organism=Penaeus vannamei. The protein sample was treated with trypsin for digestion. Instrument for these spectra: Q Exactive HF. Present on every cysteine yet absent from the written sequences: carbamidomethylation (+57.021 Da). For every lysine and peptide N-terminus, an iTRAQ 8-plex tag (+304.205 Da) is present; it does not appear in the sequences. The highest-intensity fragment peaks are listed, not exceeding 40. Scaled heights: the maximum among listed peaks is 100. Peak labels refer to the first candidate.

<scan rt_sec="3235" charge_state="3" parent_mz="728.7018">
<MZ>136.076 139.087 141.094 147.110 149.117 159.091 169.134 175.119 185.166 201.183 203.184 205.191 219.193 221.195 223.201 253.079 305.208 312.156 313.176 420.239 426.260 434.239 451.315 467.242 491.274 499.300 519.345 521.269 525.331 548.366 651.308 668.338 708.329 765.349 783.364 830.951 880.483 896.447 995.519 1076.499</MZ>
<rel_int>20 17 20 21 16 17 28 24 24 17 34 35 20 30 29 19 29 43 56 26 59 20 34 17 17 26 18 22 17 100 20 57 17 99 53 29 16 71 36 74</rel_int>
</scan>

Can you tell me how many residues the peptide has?
Length: 18 residues.

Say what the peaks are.
175.119 is y1 +R | 434.239 is y4 +ATS | 521.269 is y5 +S | 668.338 is y6 +F | 783.364 is y7 +D | 896.447 is y8 +I | 995.519 is y9 +V | 420.239 is b1 +D | 491.274 is b2 +A | 651.308 is b3 +C | 708.329 is b4 +G | 765.349 is b5 +G | 1076.499 is b8 +PVD | 312.156 is internal PVD

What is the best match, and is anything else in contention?
* DACGGPVDIVIDFSATSR [99%]

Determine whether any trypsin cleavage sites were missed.
None were missed.